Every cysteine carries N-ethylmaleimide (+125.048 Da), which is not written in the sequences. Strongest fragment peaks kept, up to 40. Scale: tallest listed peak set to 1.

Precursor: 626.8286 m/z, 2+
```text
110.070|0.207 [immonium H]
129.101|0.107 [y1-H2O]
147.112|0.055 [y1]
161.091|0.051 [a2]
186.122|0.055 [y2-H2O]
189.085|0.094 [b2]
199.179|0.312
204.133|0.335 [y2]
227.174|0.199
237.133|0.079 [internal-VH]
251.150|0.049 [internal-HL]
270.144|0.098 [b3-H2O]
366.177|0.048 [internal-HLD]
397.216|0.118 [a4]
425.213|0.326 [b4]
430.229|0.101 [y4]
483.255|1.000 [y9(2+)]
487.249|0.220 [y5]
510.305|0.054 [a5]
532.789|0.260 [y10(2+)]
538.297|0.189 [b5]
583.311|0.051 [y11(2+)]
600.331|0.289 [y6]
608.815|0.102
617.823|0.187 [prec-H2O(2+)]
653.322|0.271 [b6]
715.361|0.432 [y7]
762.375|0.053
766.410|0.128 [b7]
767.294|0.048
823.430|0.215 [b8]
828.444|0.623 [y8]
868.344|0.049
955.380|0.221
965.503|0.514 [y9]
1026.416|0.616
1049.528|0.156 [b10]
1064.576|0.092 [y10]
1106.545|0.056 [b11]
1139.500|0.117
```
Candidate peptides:
- STVHLDLGPEGK (99%)
Chemical formula: C54H89N15O19; Calculated mass: 1251.6459 Da; Share of listed intensity explained: 79%; Cleavages seen: 10 of 11; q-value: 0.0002; Residues the ladder does not order: P9-E10
Probable second peptide in the scan: ILASTYNCDK (2+), giving b2 (227.174); y6 (868.344); y7 (955.380); y8 (1026.416); y9 (1139.500)

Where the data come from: Species listed for the study: Yarrowia lipolytica and Rhodotorula toruloides. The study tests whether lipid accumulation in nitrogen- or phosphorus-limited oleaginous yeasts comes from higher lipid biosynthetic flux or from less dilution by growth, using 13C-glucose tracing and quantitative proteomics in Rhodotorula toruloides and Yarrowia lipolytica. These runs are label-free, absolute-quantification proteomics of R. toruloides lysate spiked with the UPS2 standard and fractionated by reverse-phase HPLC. Conditions of this sample: strain: IFO0880; material: cells; method: label-free data-dependent acquisition, Orbitrap Fusion Lumos. Protease for the digest: trypsin. The technique used to fragment the peptides was HCD.